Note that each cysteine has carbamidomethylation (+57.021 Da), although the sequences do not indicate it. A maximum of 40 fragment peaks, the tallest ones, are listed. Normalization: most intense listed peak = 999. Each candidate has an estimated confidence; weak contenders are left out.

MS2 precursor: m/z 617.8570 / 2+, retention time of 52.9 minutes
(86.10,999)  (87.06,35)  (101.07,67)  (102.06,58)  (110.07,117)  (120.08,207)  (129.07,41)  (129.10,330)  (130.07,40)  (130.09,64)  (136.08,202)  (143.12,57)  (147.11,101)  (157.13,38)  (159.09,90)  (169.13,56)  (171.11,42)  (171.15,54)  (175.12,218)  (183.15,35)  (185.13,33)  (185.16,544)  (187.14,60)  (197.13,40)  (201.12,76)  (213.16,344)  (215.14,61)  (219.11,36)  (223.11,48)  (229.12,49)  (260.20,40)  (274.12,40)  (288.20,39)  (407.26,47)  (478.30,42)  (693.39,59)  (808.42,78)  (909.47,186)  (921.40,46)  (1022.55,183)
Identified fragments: 86.10 is imm L/I; 101.07 is imm Q; 120.08 is imm F; 129.10 is y1-H2O; 130.09 is y1-NH3; 147.11 is y1; 185.16 is a2; 187.14 is int IT-CO; 197.13 is int IT-H2O; 213.16 is b2; 215.14 is int IT; 219.11 is int AF; 260.20 is y2; 407.26 is y3; 478.30 is y4; 693.39 is y6; 808.42 is y7; 909.47 is y8; 1022.55 is y9
Peptide call: IVITDSQAFLK
Estimated confidence: 99%
Alternatives: n/a
Intensity explained: 71%

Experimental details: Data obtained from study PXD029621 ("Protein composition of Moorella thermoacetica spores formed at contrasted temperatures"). This sample is of Moorella thermoacetica ATCC 39073 origin. Digestion enzyme: trypsin. Measured on Exactive Plus (HCD).